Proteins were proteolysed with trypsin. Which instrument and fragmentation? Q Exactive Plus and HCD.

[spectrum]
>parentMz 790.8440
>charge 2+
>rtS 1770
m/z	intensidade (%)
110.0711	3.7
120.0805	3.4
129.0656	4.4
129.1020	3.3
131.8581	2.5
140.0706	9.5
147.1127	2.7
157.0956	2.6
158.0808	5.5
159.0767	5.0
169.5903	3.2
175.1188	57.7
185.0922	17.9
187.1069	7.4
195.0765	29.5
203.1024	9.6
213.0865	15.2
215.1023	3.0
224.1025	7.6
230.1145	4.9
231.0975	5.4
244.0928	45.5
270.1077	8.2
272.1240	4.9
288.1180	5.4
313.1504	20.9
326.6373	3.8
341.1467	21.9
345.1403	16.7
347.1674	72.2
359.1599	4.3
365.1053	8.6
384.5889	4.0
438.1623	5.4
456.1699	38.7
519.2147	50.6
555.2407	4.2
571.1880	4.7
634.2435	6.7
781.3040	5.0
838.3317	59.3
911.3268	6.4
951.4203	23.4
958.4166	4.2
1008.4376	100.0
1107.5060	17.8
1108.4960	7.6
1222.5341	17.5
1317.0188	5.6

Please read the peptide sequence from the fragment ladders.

Precursor m/z = 790.8440, charge = 2+, neutral mass = 1579.673 Da.

For the y series, read from the C-terminus and start from water plus a proton (19.018):
y1 175.1188: +156.1010 = R
y3 347.1674: +172.0486 = a gap that could be D + G
y5 519.2147: +172.0473 = a gap that could be D + G
y6 634.2435: +115.0288 = D
y7 781.3040: +147.0605 = F
y8 838.3317: +57.0277 = G
y9 951.4203: +113.0886 = L/I
y10 1008.4376: +57.0173 = G
y11 1107.5060: +99.0684 = V
y12 1222.5341: +115.0281 = D
What remains between the final y ion and the whole peptide (MH+)? 358.15 = a gap of unknown composition

In the b series, reading runs from the N-terminus and begins at a proton (1.007):
b2 231.0975: +230.0902 = a gap that could be E + T, or M + V
b3 288.1180: +57.0205 = G
b4 359.1599: +71.0419 = A

The steps fix <230.0902>GADVGLGFD<172.0473><172.0486>R, where a mass stands for residues that they leave open. Mass does not tell L from I, so L stands for either.

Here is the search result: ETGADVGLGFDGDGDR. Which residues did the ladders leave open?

230.0902 Da is ET, whose residues add up to 230.090.
172.0473 Da is GD, whose residues add up to 172.048.
172.0486 Da is GD, whose residues add up to 172.048.
Peptide mass: 1579.675 Da (calculated).

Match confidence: 0.99
Explained peaks: {"175.1188": "y1 +R", "347.1674": "y3 +GD", "519.2147": "y5 +GD", "634.2435": "y6 +D", "781.3040": "y7 +F", "838.3317": "y8 +G", "951.4203": "y9 +L", "1008.4376": "y10 +G", "1107.5060": "y11 +V", "1222.5341": "y12 +D", "231.0975": "b2 +ET", "288.1180": "b3 +G", "359.1599": "b4 +A", "213.0865": "b2-H2O", "270.1077": "b3-H2O", "341.1467": "b4-H2O", "456.1699": "b5-H2O", "555.2407": "b6-H2O", "203.1024": "a2", "129.0656": "GA internal", "129.1020": "VG-CO internal", "157.0956": "VG internal", "159.0767": "TG internal", "187.1069": "DV-CO internal", "215.1023": "DV internal", "230.1145": "TGA internal", "244.0928": "GAD internal", "272.1240": "DVG internal", "345.1403": "TGAD internal", "120.0805": "imm(F)"}